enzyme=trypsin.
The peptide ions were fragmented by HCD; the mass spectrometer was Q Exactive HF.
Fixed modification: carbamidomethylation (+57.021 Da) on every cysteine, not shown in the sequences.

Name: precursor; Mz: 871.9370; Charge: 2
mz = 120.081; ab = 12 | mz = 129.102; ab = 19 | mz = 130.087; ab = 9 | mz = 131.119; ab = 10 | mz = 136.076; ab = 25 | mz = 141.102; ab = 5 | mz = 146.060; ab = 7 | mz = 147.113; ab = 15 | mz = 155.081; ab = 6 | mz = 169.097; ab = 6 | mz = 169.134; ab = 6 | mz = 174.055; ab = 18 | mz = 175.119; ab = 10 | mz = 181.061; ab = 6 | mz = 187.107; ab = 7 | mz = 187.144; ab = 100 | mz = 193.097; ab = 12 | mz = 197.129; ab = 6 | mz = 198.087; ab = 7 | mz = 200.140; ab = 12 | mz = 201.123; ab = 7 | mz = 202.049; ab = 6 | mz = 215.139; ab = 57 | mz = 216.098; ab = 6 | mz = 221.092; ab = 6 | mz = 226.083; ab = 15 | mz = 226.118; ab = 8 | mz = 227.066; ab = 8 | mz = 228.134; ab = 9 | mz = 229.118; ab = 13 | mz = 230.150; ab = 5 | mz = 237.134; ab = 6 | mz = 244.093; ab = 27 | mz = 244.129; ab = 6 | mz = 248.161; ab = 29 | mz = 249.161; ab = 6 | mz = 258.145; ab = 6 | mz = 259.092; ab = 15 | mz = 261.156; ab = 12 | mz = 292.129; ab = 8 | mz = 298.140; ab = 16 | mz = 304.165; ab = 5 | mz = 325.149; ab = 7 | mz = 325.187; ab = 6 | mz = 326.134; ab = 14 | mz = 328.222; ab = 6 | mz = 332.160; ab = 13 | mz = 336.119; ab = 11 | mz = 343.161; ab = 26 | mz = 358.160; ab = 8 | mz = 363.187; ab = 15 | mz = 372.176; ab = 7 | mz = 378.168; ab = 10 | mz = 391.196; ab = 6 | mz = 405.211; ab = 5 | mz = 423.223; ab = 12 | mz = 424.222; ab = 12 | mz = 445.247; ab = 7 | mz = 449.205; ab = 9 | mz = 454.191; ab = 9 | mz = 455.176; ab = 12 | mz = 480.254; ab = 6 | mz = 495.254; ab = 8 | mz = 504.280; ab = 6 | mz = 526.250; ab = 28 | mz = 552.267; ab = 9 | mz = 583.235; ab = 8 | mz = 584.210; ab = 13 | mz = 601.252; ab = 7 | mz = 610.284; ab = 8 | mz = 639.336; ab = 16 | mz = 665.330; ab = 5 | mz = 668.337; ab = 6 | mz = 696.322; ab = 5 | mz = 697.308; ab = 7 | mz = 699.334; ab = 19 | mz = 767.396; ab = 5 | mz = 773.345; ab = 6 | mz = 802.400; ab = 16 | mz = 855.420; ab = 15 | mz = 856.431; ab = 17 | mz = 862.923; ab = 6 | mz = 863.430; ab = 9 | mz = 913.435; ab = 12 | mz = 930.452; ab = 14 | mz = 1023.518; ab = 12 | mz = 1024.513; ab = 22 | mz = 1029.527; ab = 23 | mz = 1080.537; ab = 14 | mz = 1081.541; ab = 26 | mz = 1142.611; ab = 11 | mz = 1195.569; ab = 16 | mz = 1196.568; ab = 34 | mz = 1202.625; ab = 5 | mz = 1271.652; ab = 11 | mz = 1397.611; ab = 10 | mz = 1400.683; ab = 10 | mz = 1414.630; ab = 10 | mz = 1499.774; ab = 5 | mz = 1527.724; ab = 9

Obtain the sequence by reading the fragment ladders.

From precursor m/z 871.9370 and charge 2+, the neutral mass comes to 1741.859 Da.

y ladder, starting at 19.018 for water plus a proton, read from the C-terminus:
y1 147.113: +128.095 = K
y2 248.161: +101.048 = T
y3 363.187: +115.026 = D
y4 526.250: +163.063 = Y
y5 639.336: +113.086 = L/I
y6 802.400: +163.064 = Y
y7 930.452: +128.052 = Q
y8 1029.527: +99.075 = V
y9 1142.611: +113.084 = L/I
y10 1271.652: +129.041 = E
y12 1499.774: +228.122 = a gap that may be D + L/I, or E + V (this step gives no order)
From the last y ion to the whole peptide (MH+): 243.09 = a gap that may be D + Q, or E + N, or G + W (this step gives no order)

From a start of one proton (1.007), the b ions read from the N-terminal end:
b2 244.093: +243.086 = a gap that may be D + Q, or E + N, or G + W (this step gives no order)
b3 343.161: +99.068 = V
b5 601.252: +258.091 = tentatively E + E

Given the precursor mass, the b ion at 343.161 and the y ion at 1271.652 break bonds that are 129.06 apart: E

The steps fix {243.086}VEELVQYLYDTK, where a mass stands for residues that they leave open. Any L could be I.

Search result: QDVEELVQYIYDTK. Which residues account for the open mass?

QD weighs 243.086, for the gap of 243.086.
Calculated mass 1741.841 Da; observed 1741.859 Da.

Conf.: 90%
Fragment annotation: 248.161 = y2 | 526.250 = y4 | 244.093 = b2 | 343.161 = b3 | 136.076 = Imm-Y | 1029.527 = y8 | 129.102 = y1-H2O | 802.400 = y6 | 639.336 = y5 | 147.113 = y1 | 363.187 = y3 | 226.083 = b2-H2O | 326.134 = b3-NH3 | 930.452 = y7 | 913.435 = y7-NH3 | 455.176 = b4-NH3 | 1271.652 = y10 | 1142.611 = y9 | 454.191 = b4-H2O | 863.430 = p-H2O++ isotope | 130.087 = y1-NH3 | 227.066 = b2-NH3 | 583.235 = b5-H2O | 358.160 = internal VEE | 325.149 = b3-H2O | 697.308 = b6-NH3 | 372.176 = internal EEL | 601.252 = b5 | 216.098 = a2 | 504.280 = internal LVQY | 391.196 = internal VQY | 862.923 = p-H2O++ | 405.211 = internal QYI | 696.322 = b6-H2O | 1499.774 = y12 | 230.150 = y2-H2O